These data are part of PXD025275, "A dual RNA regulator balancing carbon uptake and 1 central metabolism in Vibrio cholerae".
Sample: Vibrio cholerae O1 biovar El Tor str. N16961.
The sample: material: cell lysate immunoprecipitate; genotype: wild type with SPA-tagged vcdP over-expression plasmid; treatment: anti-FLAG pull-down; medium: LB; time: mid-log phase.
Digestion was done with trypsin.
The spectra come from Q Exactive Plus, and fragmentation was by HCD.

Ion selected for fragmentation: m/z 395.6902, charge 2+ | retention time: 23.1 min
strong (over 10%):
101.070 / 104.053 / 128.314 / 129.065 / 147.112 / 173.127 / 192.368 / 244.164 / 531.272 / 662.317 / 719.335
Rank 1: AGMEASPK, very strong
Molecular formula: C32H55N9O12S; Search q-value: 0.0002; Protein: Thioredoxin peroxidase (VC_0731, Q9KTZ9); Location: 186-193; Order not fixed by the main ion series: E4-S6
Peaks accounted for:
531.27  y5
719.34  y7
244.16  y2
104.05  M immonium
129.07  b2
147.11  y1
662.32  y6
101.07  a2